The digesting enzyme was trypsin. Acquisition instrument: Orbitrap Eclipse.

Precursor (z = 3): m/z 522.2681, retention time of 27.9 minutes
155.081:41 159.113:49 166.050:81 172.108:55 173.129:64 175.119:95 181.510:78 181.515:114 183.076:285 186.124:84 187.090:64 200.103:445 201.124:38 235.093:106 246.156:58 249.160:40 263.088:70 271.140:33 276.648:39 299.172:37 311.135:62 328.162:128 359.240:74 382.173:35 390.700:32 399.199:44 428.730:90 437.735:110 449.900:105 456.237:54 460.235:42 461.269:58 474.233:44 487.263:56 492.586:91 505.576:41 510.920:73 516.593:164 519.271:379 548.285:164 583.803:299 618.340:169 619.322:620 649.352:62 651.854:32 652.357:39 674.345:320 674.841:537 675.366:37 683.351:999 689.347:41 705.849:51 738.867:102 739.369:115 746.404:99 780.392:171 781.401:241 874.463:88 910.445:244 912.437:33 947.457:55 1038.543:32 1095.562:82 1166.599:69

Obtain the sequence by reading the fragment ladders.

Precursor m/z 522.2681 at 3+ works out to 1563.782 Da neutral mass.

Stepping through the y ions from the C-terminus, beginning from water plus a proton (19.018):
y1 175.119: +156.101 = R
y2 246.156: +71.037 = A
y3 359.240: +113.084 = L/I
y4 519.271: +160.031 = C(+57.02)
y5 618.340: +99.069 = V
y6 781.401: +163.061 = Y
y7 910.445: +129.044 = E
y8 1038.543: +128.098 = K
y9 1095.562: +57.019 = G
y10 1166.599: +71.037 = A
Gap from the last y ion to MH+: 398.19 = a gap, not read here

b series read N-terminus first; origin at a proton (1.007):
b2 200.103: +199.096 = a gap consistent with A + Q
b3 328.162: +128.059 = Q
b4 399.199: +71.037 = A
b 947.457: +548.258 = a gap, not read here

Reading, N- to C-terminus: <199.096>QAAGKEYVC[Carbamidomethyl]LAR (unresolved stretches are given as masses). L = Leu or Ile.

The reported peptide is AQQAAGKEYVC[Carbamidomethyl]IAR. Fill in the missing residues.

- AQ: calculated 199.096, observed 199.096
Its calculated mass is 1563.783 Da, and the precursor gives 1563.782.

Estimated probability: 99%
Ion assignments:
a2 172.108
y1 175.119
b2-NH3 183.076
GK internal 186.124
b2 200.103
y2 246.156
QAA internal 271.140
b3-NH3 311.135
b3 328.162
y3 359.240
b4-NH3 382.173
b4 399.199
b9^2+ 474.233
precursor-NH3^3+ 516.593
y4 519.271
y9^2+ 548.285
y10^2+ 583.803
y5 618.340
y11^2+ 619.322
y12-H2O^2+ 674.345
y12-NH3^2+ 674.841
y12^2+ 683.351
y13-NH3^2+ 738.867
y13-NH3^2+ 13C 739.369
y6 781.401
y7 910.445
b9 947.457
y8 1038.543
y9 1095.562
y10 1166.599